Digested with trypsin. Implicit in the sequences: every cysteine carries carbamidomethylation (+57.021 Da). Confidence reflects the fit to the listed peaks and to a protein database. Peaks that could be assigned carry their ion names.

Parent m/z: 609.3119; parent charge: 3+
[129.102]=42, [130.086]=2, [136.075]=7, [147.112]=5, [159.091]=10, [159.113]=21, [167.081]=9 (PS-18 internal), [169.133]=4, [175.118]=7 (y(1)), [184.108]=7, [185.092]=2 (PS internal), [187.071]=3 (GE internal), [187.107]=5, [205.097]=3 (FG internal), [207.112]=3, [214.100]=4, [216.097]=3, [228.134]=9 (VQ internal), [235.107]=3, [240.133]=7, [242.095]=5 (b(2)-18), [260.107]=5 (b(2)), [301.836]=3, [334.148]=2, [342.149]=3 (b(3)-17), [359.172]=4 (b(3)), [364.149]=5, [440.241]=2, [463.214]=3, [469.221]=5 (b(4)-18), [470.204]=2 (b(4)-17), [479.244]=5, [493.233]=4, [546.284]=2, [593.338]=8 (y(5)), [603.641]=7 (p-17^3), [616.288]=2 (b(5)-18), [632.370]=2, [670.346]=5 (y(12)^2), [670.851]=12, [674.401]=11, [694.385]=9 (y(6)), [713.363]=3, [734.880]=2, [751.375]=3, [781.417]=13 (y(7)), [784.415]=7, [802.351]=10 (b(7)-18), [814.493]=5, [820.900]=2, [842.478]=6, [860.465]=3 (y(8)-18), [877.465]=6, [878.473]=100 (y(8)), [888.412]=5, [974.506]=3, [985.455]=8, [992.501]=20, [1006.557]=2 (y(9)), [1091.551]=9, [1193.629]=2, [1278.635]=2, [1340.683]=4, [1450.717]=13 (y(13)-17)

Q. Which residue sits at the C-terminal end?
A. Arginine (R).

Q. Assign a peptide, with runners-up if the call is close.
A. {"QMVQFGEKPSTGTLFR": "very high"}

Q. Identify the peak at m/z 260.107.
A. The peak at m/z 260.107 belongs to b(2), i.e. the first 2 residues (QM), charge 1+.

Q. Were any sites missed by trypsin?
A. Missed sites: 0.

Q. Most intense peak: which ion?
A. You are looking at y(8) at m/z 878.473, which corresponds to the last 8 residues (PSTGTLFR), charge 1+.